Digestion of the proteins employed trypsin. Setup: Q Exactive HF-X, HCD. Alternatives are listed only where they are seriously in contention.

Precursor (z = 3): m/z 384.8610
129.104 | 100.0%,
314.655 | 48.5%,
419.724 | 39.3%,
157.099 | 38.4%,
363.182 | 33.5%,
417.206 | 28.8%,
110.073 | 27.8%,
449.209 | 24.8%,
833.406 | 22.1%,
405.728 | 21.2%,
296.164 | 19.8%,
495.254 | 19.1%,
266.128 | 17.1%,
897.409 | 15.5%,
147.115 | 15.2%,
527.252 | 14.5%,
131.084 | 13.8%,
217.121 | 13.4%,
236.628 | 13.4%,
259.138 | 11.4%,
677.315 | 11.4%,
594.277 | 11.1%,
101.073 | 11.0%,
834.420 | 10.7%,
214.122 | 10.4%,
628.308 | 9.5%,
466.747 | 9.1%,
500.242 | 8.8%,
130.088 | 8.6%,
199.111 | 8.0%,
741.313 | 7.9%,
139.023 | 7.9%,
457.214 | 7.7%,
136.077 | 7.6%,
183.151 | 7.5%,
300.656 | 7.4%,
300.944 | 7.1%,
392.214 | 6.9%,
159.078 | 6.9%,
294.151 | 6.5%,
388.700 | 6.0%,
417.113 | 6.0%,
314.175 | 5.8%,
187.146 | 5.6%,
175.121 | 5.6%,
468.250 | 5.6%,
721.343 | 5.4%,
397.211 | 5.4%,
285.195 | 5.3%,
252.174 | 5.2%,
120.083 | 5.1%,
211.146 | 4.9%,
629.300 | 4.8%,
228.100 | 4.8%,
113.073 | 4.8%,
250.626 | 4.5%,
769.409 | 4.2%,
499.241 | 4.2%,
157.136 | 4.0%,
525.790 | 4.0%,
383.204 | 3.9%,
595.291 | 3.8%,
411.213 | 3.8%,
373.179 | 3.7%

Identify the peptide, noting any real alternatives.
VGVGVM[Oxidation]HYM[Oxidation]K
Chance of being right: 99%

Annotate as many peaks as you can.
m/z 129.104: a2
m/z 157.099: b2
m/z 417.206: y7-CH4SO++
m/z 110.073: immonium H
m/z 449.209: y7++
m/z 833.406: y7-CH4SO
m/z 495.254: y9-CH4SO++
m/z 897.409: y7
m/z 147.115: y1
m/z 527.252: y9++
m/z 677.315: y5-CH4SO
m/z 594.277: y4
m/z 214.122: GVG internal
m/z 130.088: y1-NH3
m/z 741.313: y5
m/z 457.214: y3
m/z 136.077: immonium Y
m/z 294.151: y2

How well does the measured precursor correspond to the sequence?
That is an error of +12.5 ppm, since the calculated m/z is 384.8562.

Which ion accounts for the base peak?
The ion a2 accounts for m/z 129.104: the first 2 residues (VG), charge 1+, minus CO.